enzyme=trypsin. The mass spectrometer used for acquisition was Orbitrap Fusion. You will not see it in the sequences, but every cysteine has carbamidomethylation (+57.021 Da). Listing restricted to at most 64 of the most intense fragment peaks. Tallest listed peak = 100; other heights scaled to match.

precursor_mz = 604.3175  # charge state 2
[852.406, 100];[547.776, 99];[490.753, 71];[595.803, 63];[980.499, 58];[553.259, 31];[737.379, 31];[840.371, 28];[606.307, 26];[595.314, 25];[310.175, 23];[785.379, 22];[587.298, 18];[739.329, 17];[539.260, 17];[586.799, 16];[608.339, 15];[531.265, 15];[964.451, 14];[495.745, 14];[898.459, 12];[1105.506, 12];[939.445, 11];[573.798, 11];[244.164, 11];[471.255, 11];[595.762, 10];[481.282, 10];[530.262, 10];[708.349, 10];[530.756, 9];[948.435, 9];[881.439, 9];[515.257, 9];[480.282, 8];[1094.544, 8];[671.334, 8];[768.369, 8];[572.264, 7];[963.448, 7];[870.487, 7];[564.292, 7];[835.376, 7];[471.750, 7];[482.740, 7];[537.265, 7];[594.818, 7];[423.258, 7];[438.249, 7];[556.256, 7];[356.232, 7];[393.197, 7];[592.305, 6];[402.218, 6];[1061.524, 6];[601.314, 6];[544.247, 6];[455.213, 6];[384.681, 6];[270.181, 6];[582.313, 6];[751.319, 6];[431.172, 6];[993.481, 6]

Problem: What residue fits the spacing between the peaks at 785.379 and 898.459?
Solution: They sit 113.080 apart, and that matches leucine or isoleucine (L/I) (residue mass 113.084).

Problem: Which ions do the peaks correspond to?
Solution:
y(2)+ 310.18
y(3)+ 423.26
y(4)+ 480.28
y(5)+ 608.34
y(6)+ 737.38
y(7)+ 852.41
y(8)+ 980.50
y(8)++ 490.75
y(9)+ 1094.54
y(9)++ 547.78
b(3)+ 356.23
b(4)+ 471.26
b(7)+ 785.38
b(8)+ 898.46
b(9)+ 1061.52
b(9)++ 531.27
y(7)-NH3+ 835.38
y(9)-NH3++ 539.26
b(7)-NH3++ 384.68
b(8)-NH3+ 881.44
prec-H2O++ 595.31
prec-NH3++ 595.80

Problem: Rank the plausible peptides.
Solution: LNKDEQGIYK (0.99)